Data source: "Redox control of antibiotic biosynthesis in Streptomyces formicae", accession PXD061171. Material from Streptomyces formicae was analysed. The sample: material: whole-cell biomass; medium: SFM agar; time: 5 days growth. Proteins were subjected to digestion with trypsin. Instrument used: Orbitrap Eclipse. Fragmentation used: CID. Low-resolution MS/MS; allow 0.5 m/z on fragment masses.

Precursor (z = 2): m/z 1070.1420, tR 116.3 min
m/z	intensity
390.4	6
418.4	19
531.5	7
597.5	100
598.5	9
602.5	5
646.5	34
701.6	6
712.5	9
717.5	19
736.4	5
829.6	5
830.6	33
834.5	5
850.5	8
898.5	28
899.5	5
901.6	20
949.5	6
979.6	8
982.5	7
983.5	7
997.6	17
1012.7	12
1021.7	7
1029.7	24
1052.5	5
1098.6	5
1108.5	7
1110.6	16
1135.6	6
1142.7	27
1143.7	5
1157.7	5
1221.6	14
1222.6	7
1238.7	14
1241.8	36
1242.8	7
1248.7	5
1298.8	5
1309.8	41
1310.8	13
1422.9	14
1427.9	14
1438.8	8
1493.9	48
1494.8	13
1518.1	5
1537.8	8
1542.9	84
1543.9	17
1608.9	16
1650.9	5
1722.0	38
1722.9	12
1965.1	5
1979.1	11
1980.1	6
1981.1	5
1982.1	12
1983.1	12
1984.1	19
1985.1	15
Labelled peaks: 597.5 -> y5; 712.5 -> y6; 898.5 -> y8; 997.6 -> y9; 1110.6 -> y10; 1238.7 -> y11; 1309.8 -> y12; 1422.9 -> y13; 1493.9 -> y14; 1608.9 -> y15; 1722.0 -> y16; 418.4 -> b1; 531.5 -> b2; 646.5 -> b3; 717.5 -> b4; 830.6 -> b5; 901.6 -> b6; 1029.7 -> b7; 1142.7 -> b8; 1241.8 -> b9; 1298.8 -> b10; 1427.9 -> b11; 1542.9 -> b12; 1965.1 -> b16; 979.6 -> y9-H2O; 1221.6 -> y11-NH3; 1012.7 -> b7-NH3; 390.4 -> a1; 598.5 -> y5 M+1; 899.5 -> y8 M+1; 1143.7 -> b8 M+1; 1222.6 -> y11-NH3 M+1; 1242.8 -> b9 M+1; 1310.8 -> y12 M+1; 1494.8 -> y14 M+1; 1543.9 -> b12 M+1; 1722.9 -> y16 M+1
Potential peptides:
#1 (tmtpro)-ILDAIAQLVGEDPVLLR (99%)
Theoretical neutral mass: 2138.2635 Da | Matched intensity: 80% | Bonds covered: 13 of 16 | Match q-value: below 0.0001 | Precursor neutral mass: 2138.269 Da | Stretches of unproven order: P13-L16